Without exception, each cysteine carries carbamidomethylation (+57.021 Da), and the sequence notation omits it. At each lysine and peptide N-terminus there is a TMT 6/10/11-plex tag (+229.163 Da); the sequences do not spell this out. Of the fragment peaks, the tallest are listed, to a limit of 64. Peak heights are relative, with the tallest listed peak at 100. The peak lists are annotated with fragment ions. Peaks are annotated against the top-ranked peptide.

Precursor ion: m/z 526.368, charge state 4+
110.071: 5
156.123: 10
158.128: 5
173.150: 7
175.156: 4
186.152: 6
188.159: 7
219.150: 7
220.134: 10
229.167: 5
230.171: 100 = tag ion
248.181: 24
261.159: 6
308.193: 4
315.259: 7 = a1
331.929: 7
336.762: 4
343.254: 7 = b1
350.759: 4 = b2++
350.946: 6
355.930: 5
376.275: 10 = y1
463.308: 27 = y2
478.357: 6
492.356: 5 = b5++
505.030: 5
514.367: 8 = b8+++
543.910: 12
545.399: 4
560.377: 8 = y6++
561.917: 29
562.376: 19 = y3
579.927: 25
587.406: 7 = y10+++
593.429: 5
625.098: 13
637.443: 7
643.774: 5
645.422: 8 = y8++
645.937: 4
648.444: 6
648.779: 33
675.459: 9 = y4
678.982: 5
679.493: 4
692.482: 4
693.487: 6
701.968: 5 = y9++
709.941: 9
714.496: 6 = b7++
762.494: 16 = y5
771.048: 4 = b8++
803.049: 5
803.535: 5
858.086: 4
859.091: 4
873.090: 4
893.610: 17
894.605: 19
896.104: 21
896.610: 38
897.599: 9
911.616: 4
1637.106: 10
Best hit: IKLGLKSLVSK
ID confidence: 0.99
Intensity explained: 36%; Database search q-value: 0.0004; Neutral mass: 2101.443 Da; Residues whose order the peaks leave open: G4-L5

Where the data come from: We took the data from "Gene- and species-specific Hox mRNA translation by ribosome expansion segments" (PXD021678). The sample under study is from Mus musculus. Sample conditions: strain: C3H/10T1/2; material: cell lysate; extract: 4xS1m aptamer RNA pulldown, RNase A eluate. Digestion was done with trypsin. Recorded with HCD fragmentation (instrument: LTQ Orbitrap Elite).